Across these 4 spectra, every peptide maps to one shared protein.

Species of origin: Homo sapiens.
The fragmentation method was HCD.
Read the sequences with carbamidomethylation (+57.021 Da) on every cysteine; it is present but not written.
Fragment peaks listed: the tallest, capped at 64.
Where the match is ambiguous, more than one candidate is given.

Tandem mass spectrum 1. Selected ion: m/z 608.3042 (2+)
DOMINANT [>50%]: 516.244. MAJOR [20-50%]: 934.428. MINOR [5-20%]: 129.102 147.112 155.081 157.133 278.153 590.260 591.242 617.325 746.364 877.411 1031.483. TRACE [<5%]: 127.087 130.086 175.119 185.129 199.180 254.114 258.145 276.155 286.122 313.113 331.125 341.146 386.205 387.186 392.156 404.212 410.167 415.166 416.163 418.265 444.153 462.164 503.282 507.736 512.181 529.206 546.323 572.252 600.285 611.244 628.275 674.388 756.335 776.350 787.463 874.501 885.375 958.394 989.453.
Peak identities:
internal-PG-CO: 127.087
y(1)-H2O: 129.102
y(1)-NH3: 130.086
y(1): 147.112
internal-PG: 155.081
a(2): 157.133
b(2): 185.129
y(2)-H2O: 258.145
y(2): 276.155
internal-PGM: 286.122
y(3)-H2O: 386.205
y(3)-NH3: 387.186
y(3): 404.212
internal-PGME: 415.166
y(4): 503.282
y(9)-NH3++: 507.736
y(9)++: 516.244
internal-PGMEN: 529.206
y(5): 617.325
internal-PGMENV: 628.275
y(6): 746.364
y(7): 877.411
y(8): 934.428
y(9): 1031.483
Proposed peptides: {"ALPGMENVQEK": "99%"}

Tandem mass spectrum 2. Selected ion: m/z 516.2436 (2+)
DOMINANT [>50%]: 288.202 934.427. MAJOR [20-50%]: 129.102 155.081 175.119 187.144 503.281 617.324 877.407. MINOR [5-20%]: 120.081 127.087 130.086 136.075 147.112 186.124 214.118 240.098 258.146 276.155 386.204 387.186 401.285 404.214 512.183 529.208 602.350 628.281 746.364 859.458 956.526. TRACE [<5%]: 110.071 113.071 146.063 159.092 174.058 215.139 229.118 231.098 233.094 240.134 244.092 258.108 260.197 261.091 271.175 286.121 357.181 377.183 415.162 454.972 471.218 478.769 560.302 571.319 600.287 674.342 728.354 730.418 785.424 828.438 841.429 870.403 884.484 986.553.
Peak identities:
a(2): 127.087
y(1)-H2O: 129.102
y(1)-NH3: 130.086
y(1): 147.112
b(2): 155.081
internal-NV-CO: 186.124
internal-NV: 214.118
internal-ME-CO: 233.094
internal-QE-H2O: 240.098
internal-EN: 244.092
internal-QE: 258.108
y(2)-H2O: 258.146
internal-ME: 261.091
y(2): 276.155
b(3): 286.121
y(3)-H2O: 386.204
y(3)-NH3: 387.186
y(3): 404.214
b(4): 415.162
internal-ENVQ: 471.218
y(4): 503.281
b(5)-NH3: 512.183
b(5): 529.208
y(5): 617.324
b(6): 628.281
y(6)-H2O: 728.354
y(6): 746.364
y(7): 877.407
y(8): 934.427
Proposed peptides: {"PGMENVQEK": "99%"}

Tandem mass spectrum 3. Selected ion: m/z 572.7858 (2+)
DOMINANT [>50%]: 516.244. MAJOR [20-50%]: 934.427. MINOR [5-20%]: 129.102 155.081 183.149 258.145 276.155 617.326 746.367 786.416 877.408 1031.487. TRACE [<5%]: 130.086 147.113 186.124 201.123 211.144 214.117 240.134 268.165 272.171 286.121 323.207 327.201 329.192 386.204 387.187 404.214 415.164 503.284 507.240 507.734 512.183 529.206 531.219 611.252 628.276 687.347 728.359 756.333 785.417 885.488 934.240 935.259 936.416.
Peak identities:
y(1)-H2O: 129.102
y(1)-NH3: 130.086
y(1): 147.113
internal-PG: 155.081
a(2): 183.149
internal-NV-CO: 186.124
b(2): 211.144
internal-NV: 214.117
y(2)-H2O: 258.145
b(3): 268.165
y(2): 276.155
internal-PGM: 286.121
y(3)-H2O: 386.204
y(3)-NH3: 387.187
y(3): 404.214
internal-PGME: 415.164
y(4): 503.284
y(9)-H2O++: 507.240
y(9)-NH3++: 507.734
y(9)++: 516.244
internal-PGMEN: 529.206
y(5): 617.326
internal-PGMENV: 628.276
y(6)-H2O: 728.359
y(6): 746.367
y(7): 877.408
y(8): 934.427
y(9): 1031.487
Proposed peptides: {"LPGMENVQEK": "99%"}

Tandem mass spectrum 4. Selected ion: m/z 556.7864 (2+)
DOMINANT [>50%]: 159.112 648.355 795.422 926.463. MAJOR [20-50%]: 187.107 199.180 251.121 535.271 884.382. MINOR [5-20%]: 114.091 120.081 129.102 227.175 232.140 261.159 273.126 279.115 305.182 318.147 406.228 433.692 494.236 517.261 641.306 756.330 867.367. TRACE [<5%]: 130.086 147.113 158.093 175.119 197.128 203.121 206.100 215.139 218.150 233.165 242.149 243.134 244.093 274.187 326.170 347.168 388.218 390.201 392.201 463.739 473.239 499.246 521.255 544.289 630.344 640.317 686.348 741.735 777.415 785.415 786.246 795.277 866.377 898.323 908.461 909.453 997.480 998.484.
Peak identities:
imm. F: 120.081
y(1)-H2O: 129.102
y(1)-NH3: 130.086
y(1): 147.113
a(2): 159.112
b(2): 187.107
internal-IE-CO: 215.139
y(2): 218.150
internal-FI-CO: 233.165
internal-IE: 243.134
internal-MF-CO: 251.121
internal-FI: 261.159
internal-MF: 279.115
y(3): 305.182
b(3): 318.147
y(4)-H2O: 388.218
internal-FIE: 390.201
internal-MFI: 392.201
y(4): 406.228
y(8)++: 463.739
y(5)-H2O: 517.261
y(5): 535.271
y(6)-H2O: 630.344
y(6): 648.355
y(7)-H2O: 777.415
y(7): 795.422
y(8)-H2O: 908.461
y(8): 926.463
Proposed peptides: {"SVMFIETSAK": "99%"}

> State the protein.
Ras-related protein Rab-6B (RAB6B, Q9NRW1).

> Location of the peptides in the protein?
SVMFIETSAK (149-158), ALPGMENVQEK (173-183), LPGMENVQEK (174-183), PGMENVQEK (175-183).

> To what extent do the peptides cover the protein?
They cover 10% of the protein, 21 of its 208 residues.